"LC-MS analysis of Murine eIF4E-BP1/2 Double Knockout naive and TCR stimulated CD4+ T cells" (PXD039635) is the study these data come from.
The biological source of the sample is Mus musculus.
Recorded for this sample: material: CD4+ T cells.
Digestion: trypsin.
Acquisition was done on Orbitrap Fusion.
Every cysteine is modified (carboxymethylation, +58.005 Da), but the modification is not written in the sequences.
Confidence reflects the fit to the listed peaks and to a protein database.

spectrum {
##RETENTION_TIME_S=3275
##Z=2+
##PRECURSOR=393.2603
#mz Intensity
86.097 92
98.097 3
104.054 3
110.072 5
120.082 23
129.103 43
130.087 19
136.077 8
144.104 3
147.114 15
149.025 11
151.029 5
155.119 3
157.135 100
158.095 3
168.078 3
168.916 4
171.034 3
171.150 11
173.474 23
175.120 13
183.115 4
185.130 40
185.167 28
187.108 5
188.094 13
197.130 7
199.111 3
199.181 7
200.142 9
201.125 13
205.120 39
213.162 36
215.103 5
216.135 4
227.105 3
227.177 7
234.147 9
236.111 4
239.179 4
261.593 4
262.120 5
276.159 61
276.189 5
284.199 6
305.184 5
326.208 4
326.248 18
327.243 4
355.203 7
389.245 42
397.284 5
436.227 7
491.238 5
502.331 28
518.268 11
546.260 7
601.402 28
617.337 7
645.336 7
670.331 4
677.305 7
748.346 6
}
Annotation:
imm(L/I)	86.10
y1-18	129.10
y1-17	130.09
y1	147.11
a2	185.17
b2	213.16
y2	276.16
b3	326.25
y3	389.25
b4	397.28
Peptide matches: {"VILALEK": "35%", "LLGLLQ[Deamidated]K": "10%", "LLGILQ[Deamidated]K": "10%", "none of these": "45%"}
Observed mass: 784.506 Da